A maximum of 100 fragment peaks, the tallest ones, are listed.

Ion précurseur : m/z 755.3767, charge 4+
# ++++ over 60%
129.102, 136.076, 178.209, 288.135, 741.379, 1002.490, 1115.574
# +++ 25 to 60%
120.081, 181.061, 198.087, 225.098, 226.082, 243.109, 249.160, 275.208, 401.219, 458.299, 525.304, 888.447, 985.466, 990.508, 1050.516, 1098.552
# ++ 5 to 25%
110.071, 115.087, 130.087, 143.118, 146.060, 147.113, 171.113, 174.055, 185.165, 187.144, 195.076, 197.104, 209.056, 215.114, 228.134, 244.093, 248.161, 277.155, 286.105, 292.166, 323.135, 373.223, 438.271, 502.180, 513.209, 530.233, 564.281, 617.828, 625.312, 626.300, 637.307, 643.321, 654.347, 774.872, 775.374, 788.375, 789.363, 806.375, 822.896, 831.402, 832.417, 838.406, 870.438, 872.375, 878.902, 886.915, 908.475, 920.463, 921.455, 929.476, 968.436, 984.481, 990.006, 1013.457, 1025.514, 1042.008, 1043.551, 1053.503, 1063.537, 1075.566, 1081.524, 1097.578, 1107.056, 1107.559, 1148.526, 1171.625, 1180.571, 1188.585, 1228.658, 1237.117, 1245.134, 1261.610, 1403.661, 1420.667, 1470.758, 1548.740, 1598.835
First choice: unassigned

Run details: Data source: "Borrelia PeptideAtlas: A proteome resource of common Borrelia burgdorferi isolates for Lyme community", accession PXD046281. Species sampled: Borreliella burgdorferi. Sample conditions: run type: fraction series; strain: B31-5A4; extract: total proteome, high pH reversed-phase fractionation; fraction: fraction 7.